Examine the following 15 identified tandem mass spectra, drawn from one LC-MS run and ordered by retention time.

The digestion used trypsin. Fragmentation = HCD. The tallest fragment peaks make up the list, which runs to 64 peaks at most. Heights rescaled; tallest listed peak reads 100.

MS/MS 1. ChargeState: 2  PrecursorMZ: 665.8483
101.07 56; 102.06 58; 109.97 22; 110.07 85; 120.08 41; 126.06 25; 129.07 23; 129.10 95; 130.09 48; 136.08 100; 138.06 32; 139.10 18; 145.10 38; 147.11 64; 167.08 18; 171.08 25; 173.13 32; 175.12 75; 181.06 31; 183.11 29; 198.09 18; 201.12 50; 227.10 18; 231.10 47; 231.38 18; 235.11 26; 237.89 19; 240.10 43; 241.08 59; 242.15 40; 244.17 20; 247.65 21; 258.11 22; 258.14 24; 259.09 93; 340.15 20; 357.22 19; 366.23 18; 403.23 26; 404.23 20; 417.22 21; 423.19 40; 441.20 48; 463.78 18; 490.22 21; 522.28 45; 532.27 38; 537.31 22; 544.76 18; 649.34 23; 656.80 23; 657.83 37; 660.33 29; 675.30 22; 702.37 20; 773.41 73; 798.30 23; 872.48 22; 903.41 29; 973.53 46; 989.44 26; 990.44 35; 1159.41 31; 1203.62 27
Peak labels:
mz,ion
147.11,y1
403.23,y4
532.27,y5
660.33,y6
773.41,y7
872.48,y8
973.53,y9
259.09,b2
129.10,y1-H2O
130.09,y1-NH3
201.12,y2-NH3
241.08,b2-H2O
340.15,b3-H2O
441.20,b4-H2O
102.06,a1
231.10,a2
101.07,imm(Q)
Peptide: EEVTVIQEGQAK [very high, 99%]
Calculated mass: 1329.6776 Da; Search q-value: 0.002; Order taken from the database: G9-A11

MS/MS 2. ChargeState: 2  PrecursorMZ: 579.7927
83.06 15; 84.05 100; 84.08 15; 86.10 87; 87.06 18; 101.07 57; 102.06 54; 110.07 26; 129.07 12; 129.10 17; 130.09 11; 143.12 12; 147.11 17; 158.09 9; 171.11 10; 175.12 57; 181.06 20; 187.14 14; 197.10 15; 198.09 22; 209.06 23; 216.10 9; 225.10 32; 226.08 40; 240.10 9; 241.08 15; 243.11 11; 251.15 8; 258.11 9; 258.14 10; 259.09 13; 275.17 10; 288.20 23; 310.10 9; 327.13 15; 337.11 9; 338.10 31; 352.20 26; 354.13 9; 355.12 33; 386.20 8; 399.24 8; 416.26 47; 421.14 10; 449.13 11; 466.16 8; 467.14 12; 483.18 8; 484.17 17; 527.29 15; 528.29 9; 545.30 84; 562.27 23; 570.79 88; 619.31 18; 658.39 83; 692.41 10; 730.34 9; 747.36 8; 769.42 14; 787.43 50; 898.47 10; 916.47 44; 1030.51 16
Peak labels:
mz,ion
175.12,y1
288.20,y2
416.26,y3
545.30,y4
658.39,y5
787.43,y6
916.47,y7
1030.51,y8
243.11,b2
158.09,y1-NH3
399.24,y3-NH3
527.29,y4-H2O
769.42,y6-H2O
898.47,y7-H2O
225.10,b2-H2O
226.08,b2-NH3
355.12,b3-NH3
483.18,b4-H2O
484.17,b4-NH3
101.07,a1
570.79,p-H2O++
240.10,internal EQ-H2O
241.08,internal EE-H2O
258.11,internal EQ
259.09,internal EE
84.05,imm(E-H2O)
86.10,imm(L/I)
87.06,imm(N)
102.06,imm(E)
Peptide: QNEELEQIR [very high, 99%]
Calculated mass: 1157.5677 Da; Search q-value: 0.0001; Order taken from the database: none

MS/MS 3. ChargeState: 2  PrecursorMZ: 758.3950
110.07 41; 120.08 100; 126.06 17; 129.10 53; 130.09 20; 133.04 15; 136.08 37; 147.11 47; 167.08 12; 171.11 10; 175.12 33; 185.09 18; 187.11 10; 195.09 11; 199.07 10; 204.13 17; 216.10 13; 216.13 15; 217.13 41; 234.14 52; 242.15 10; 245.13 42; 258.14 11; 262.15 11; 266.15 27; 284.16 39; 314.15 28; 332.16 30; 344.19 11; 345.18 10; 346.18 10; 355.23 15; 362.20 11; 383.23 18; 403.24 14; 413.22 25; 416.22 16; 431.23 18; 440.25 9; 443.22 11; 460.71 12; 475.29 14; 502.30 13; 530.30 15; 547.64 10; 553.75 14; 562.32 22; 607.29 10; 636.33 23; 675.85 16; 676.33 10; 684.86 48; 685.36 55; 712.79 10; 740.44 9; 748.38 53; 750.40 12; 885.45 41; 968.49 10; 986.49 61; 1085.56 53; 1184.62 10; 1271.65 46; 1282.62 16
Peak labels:
mz,ion
147.11,y1
234.14,y2
362.20,y3
475.29,y4
562.32,y5
748.38,y7
885.45,y8
443.22,y8++
986.49,y9
1085.56,y10
1184.62,y11
1271.65,y12
636.33,y12++
684.86,y13++
245.13,b2
332.16,b3
431.23,b4
530.30,b5
413.22,b8++
1282.62,b12
129.10,y1-H2O
130.09,y1-NH3
216.13,y2-H2O
344.19,y3-H2O
345.18,y3-NH3
968.49,y9-H2O
675.85,y13-H2O++
314.15,b3-H2O
750.40,b7-H2O
676.33,b13-H2O++
217.13,a2
403.24,a4
502.30,a5
167.08,internal PS-H2O
185.09,internal PS
187.11,internal SV
195.09,internal HG
216.10,internal QS
242.15,internal LQ
266.15,internal PSV-H2O
284.16,internal PSV
383.23,internal PSVV
416.22,internal SLQS
110.07,imm(H)
120.08,imm(F)
685.36,y13++ iso1
Peptide: FPSVVTHGESLQSK [very high, 99%]
Calculated mass: 1514.7729 Da; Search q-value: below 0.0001; Order taken from the database: none

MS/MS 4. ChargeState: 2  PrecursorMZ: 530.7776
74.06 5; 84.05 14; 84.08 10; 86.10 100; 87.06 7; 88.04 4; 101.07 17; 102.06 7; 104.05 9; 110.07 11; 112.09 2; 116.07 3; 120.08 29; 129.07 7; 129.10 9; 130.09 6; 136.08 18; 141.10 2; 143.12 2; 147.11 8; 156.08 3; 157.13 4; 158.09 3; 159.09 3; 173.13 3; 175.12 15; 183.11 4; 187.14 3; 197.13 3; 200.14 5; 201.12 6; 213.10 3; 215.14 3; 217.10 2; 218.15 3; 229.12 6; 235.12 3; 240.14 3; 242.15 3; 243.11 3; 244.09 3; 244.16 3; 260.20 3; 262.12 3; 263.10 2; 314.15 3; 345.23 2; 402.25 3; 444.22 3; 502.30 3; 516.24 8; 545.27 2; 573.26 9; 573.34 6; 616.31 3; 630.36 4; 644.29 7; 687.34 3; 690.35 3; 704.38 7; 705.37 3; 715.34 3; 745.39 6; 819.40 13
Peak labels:
mz,ion
147.11,y1
260.20,y2
502.30,y4
573.34,y5
704.38,y6
819.40,y7
129.07,b2
242.15,b3
129.10,y1-H2O
130.09,y1-NH3
687.34,y6-NH3
101.07,a2
201.12,internal ID-CO
229.12,internal ID
243.11,internal NQ
314.15,internal ANQ
84.05,imm(Q-NH3)
84.08,imm(K-NH3)
86.10,imm(L/I)
87.06,imm(N)
88.04,imm(D)
104.05,imm(M)
Peptide: GAIDMANQLK [very high, 99%]
Calculated mass: 1059.5383 Da; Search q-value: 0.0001; Order taken from the database: G1-A2, N7-Q8

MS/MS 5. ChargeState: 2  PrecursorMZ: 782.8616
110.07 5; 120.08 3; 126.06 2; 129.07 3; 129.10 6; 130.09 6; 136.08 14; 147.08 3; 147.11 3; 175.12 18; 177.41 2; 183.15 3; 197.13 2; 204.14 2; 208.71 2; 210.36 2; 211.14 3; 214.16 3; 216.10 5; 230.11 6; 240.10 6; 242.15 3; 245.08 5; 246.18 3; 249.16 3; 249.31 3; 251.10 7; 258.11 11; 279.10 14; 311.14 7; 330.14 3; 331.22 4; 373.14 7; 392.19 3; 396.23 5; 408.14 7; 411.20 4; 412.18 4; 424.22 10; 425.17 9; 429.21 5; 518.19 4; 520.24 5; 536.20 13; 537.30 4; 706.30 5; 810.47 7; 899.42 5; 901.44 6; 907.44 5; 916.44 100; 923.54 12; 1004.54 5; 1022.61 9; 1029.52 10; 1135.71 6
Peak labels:
mz,ion
175.12,y1
520.24,y4
706.30,y6
1029.52,y9
279.10,b2
408.14,b3
536.20,b4
916.44,b8
518.19,b4-H2O
899.42,b8-NH3
251.10,a2
183.15,internal IP-CO
211.14,internal IP
214.16,internal QI-CO
230.11,internal EQ-CO
240.10,internal EQ-H2O
242.15,internal QI
245.08,internal DE
258.11,internal EQ
373.14,internal DEQ
136.08,imm(Y)
Peptide: YDEQIPIGEETDR [very high, 99%]
Calculated mass: 1563.7053 Da; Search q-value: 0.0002; Order taken from the database: Y1-D2, I5-I7, E10-D12

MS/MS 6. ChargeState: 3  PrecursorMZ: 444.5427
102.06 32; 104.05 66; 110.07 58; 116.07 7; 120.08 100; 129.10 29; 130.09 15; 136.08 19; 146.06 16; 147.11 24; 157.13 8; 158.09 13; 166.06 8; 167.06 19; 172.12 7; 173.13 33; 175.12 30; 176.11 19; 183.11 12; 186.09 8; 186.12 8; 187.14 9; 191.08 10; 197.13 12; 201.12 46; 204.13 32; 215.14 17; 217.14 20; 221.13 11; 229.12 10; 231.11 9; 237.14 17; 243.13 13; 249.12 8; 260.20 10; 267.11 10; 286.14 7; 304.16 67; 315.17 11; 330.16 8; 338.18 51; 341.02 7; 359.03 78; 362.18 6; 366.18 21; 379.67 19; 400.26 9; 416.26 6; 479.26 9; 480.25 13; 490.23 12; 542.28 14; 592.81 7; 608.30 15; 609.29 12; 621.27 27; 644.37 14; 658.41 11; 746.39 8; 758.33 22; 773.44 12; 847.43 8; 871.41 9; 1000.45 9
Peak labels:
mz,ion
175.12,y1
304.16,y2
490.23,y4
621.27,y5
758.33,y6
379.67,y6++
871.41,y7
1000.45,y8
158.09,y1-NH3
191.08,a2
102.06,imm(E)
104.05,imm(M)
110.07,imm(H)
Peptide: MSLELHMADER [very high, 99%]
Calculated mass: 1330.6010 Da; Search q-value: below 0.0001; Order taken from the database: M1-L3, A8-D9

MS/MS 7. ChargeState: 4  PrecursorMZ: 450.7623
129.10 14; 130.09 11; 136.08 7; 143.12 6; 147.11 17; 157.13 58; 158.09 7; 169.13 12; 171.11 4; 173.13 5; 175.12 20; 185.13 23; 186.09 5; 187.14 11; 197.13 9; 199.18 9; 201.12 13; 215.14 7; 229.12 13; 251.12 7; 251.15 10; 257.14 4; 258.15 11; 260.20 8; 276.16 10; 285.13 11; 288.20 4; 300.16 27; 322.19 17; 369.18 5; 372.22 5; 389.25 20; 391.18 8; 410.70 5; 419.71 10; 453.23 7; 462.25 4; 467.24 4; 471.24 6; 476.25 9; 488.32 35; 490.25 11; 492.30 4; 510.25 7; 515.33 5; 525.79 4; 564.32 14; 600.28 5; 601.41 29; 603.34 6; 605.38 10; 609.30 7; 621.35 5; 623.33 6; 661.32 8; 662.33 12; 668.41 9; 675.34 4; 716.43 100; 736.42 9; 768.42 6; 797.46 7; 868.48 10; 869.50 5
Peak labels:
mz,ion
147.11,y1
260.20,y2
187.14,y3++
668.41,y6
797.46,y7
868.48,y8
605.38,b6
736.42,b7
129.10,y1-H2O
130.09,y1-NH3
199.18,a2
Peptide: LIIHGAMPVAEASHLIK [high, 90%]
Calculated mass: 1799.0128 Da; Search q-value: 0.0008; Order taken from the database: L1-A6, P8-V9, A12-H14

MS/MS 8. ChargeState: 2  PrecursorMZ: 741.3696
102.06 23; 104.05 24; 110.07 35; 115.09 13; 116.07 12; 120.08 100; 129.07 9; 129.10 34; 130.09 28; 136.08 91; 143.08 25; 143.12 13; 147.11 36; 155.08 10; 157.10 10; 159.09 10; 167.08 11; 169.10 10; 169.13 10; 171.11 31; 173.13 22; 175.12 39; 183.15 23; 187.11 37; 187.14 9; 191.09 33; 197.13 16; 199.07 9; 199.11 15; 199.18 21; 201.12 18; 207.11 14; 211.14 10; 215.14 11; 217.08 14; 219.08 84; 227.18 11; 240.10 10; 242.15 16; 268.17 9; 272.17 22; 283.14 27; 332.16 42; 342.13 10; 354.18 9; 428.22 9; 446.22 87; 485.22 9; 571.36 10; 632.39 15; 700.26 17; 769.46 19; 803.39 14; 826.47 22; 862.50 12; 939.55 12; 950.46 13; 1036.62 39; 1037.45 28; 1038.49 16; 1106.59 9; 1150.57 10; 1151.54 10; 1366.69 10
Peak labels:
mz,ion
147.11,y1
446.22,y4
803.39,y8
950.46,y9
1150.57,y11
219.08,b2
332.16,b3
129.10,y1-H2O
130.09,y1-NH3
428.22,y4-H2O
191.09,a2
104.05,imm(M)
120.08,imm(F)
Peptide: SMLISFGSNVPSDK [high, 90%]
Calculated mass: 1480.7232 Da; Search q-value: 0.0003; Order taken from the database: S1-M2, I4-S5, G7-V10, P11-D13

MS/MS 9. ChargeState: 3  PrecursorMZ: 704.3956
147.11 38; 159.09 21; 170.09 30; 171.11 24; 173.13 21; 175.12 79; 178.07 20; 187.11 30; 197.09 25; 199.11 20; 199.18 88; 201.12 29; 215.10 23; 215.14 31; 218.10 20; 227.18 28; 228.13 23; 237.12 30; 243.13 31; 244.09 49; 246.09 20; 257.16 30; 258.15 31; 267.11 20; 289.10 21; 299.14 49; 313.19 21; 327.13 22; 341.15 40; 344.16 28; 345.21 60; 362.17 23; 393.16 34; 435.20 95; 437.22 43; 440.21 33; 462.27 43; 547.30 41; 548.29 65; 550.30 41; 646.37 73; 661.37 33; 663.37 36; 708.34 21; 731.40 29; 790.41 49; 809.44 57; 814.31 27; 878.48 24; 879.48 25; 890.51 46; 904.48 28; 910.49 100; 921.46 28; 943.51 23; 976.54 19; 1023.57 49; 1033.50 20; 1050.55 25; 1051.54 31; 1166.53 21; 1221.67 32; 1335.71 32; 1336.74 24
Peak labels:
mz,ion
175.12,y1
547.30,y4
646.37,y5
809.44,y6
910.49,y7
1023.57,y8
1221.67,y10
1335.71,y11
227.18,b2
890.51,b8
199.18,a2
437.22,internal GIEH
Peptide: LLGIEHINPTLTYVQLMR [very high, 99%]
Calculated mass: 2110.1609 Da; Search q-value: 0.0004; Order taken from the database: G3-I7, P9-T10, Q15-M17

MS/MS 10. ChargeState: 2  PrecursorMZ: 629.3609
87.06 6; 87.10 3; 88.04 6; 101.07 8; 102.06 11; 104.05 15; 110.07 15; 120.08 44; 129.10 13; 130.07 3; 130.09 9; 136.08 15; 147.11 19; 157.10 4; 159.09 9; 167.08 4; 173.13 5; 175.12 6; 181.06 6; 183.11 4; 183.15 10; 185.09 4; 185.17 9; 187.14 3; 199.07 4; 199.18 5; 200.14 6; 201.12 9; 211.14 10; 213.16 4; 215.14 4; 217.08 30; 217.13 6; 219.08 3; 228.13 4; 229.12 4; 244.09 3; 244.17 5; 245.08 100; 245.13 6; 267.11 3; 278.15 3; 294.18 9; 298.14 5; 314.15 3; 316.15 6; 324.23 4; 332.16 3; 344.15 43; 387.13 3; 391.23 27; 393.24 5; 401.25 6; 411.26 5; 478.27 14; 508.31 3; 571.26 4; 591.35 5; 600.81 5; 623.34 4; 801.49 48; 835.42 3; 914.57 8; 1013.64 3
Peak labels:
mz,ion
147.11,y1
294.18,y2
391.23,y3
478.27,y4
591.35,y5
801.49,y7
401.25,y7++
914.57,y8
1013.64,y9
245.08,b2
344.15,b3
129.10,y1-H2O
130.09,y1-NH3
88.04,a1
217.08,a2
316.15,a3
157.10,internal SP-CO
167.08,internal SP-H2O
173.13,internal LS-CO
183.11,internal LS-H2O
183.15,internal IP-CO
185.09,internal SP
185.17,internal VI-CO
201.12,internal LS
211.14,internal IP
213.16,internal VI
217.13,internal PF-CO
229.12,internal EV
245.13,internal PF
314.15,internal SPF-H2O
324.23,internal IPL
332.16,internal SPF
411.26,internal PLLS
508.31,internal PLLSP
102.06,imm(E)
120.08,imm(F)
Peptide: DEVIPLLSPFK [very high, 99%]
Calculated mass: 1256.7016 Da; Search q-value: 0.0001; Order taken from the database: D1-E2, P5-L6

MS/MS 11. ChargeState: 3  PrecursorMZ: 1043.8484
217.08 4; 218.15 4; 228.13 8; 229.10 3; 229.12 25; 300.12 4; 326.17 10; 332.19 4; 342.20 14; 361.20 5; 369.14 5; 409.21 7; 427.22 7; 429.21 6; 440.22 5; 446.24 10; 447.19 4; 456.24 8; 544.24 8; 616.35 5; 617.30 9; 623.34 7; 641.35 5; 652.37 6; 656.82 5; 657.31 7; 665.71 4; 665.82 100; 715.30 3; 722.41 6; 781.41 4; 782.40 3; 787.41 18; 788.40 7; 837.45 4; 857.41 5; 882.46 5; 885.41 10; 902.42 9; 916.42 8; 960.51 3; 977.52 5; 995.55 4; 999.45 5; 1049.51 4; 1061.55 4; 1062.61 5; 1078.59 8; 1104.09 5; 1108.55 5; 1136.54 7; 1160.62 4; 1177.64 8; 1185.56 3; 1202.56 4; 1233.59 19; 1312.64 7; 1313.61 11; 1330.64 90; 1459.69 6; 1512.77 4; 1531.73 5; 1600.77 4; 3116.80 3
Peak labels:
mz,ion
218.15,y2
332.19,y3
446.24,y4
616.35,y6
787.41,y8
902.42,y9
1049.51,y10
1136.54,y11
1233.59,y12
617.30,y12++
1330.64,y13
665.82,y13++
1459.69,y14
229.12,b2
342.20,b3
456.24,b4
652.37,b6
781.41,b7
882.46,b8
995.55,b9
1512.77,b14
429.21,y4-NH3
885.41,y9-NH3
1312.64,y13-H2O
1313.61,y13-NH3
656.82,y13-H2O++
657.31,y13-NH3++
977.52,b9-H2O
1078.59,b10-H2O
1177.64,b11-H2O
217.08,internal SE
228.13,internal LN
229.10,internal NN
326.17,internal PVE
427.22,internal PVET
447.19,internal PSFD
544.24,internal PPSFD
641.35,internal PVETLT
Peptide: DILNPVETLTVSETSAEPPSFDGNGINNAK [very high, 99%]
Calculated mass: 3128.5150 Da; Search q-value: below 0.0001; Order taken from the database: D1-I2, P5-V6, T10-T14, S15-A16, G23-N24, G25-I26, A29-K30

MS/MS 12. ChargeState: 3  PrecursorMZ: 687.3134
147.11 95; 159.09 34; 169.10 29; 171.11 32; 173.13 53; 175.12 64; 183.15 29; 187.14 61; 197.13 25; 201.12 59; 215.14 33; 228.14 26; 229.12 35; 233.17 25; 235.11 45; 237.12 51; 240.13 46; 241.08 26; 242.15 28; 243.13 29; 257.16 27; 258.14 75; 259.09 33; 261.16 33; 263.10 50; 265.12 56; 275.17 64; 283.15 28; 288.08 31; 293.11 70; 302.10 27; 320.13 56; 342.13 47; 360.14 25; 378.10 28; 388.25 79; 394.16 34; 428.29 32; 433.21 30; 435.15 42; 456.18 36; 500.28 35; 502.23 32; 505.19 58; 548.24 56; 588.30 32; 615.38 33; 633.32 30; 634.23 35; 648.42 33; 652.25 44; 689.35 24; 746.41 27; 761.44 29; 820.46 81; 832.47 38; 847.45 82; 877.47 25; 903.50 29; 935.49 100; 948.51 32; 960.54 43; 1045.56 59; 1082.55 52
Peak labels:
mz,ion
147.11,y1
275.17,y2
388.25,y3
648.42,y5
820.46,y7
935.49,y8
1082.55,y9
259.09,b2
360.14,b3
652.25,b5
257.16,y2-H2O
258.14,y2-NH3
746.41,y6-NH3
241.08,b2-H2O
342.13,b3-H2O
505.19,b4-H2O
634.23,b5-H2O
288.08,internal DGD
320.13,internal FDG
394.16,internal ETY
433.21,internal GDFL
435.15,internal FDGD
456.18,internal YEY
Peptide: EETYEYYFDGDFLIQK [very high, 99%]
Calculated mass: 2058.9099 Da; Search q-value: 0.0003; Order taken from the database: Y4-E5, G10-D11, F12-L13

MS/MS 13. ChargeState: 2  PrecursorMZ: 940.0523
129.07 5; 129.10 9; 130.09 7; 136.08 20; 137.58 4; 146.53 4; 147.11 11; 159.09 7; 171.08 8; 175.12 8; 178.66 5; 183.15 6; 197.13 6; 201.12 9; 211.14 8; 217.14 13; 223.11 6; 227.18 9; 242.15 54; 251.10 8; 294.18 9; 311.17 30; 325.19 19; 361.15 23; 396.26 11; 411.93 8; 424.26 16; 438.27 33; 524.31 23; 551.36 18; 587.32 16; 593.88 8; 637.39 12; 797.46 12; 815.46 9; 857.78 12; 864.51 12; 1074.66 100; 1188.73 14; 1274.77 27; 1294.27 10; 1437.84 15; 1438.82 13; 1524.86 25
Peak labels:
mz,ion
147.11,y1
524.31,y4
637.39,y5
864.51,y7
1074.66,y9
1274.77,y11
1437.84,y12
1524.86,y13
129.07,b2
242.15,b3
129.10,y1-H2O
130.09,y1-NH3
424.26,b5-H2O
587.32,b6-H2O
1438.82,b14-H2O
183.15,internal IP-CO
201.12,internal LS
211.14,internal IP
223.11,internal SY-CO
227.18,internal LL
251.10,internal SY
325.19,internal PLN
438.27,internal IPLN
551.36,internal PLNLI
136.08,imm(Y)
Peptide: AGLLSYSIPLNLITYLK [very high, 99%]
Calculated mass: 1878.0866 Da; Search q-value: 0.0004; Order taken from the database: A1-G2, S7-I8, P9-L10, N11-L12, T14-L16

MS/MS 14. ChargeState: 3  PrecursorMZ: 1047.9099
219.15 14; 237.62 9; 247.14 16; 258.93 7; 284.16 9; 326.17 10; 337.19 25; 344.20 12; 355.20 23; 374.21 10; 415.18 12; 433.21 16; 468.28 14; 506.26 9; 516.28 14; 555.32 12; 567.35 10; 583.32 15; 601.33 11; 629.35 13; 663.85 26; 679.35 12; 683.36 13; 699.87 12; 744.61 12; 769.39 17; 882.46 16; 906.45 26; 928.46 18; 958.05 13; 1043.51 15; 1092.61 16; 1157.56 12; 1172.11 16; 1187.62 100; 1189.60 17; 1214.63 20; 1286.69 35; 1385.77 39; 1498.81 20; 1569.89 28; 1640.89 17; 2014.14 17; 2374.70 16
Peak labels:
mz,ion
769.39,y7
906.45,y8
1187.62,y11
1286.69,y12
1385.77,y13
1569.89,y15
1640.89,y16
2014.14,y19
1214.63,y23++
247.14,b2
344.20,b3
601.33,b6
583.32,b6-H2O
219.15,a2
284.16,internal PVS
355.20,internal PVSA
374.21,internal PIY
415.18,internal SPTE
468.28,internal PVSAI
516.28,internal PIYAA
Peptide: VFPVSAISPTEPIYAAIVVPAIHYTMGGLK [high, 90%]
Calculated mass: 3140.6984 Da; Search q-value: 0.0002; Order taken from the database: V1-F2, V4-A6, S8-E11, P12-Y14, A16-I17, P20-I22, Y24-K30

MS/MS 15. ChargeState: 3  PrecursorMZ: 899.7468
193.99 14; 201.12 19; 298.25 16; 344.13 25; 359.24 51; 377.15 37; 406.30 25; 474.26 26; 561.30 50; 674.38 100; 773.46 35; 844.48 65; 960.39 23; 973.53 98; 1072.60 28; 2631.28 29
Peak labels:
mz,ion
359.24,y3
474.26,y4
561.30,y5
674.38,y6
773.46,y7
844.48,y8
973.53,y9
1072.60,y10
377.15,b3
201.12,internal TV
344.13,internal PMD
Peptide: NDFNADFNNPMDETVEAVISDIAR [high, 90%]
Calculated mass: 2696.2024 Da; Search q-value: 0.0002; Order taken from the database: N1-F3, N4-T14, I22-R24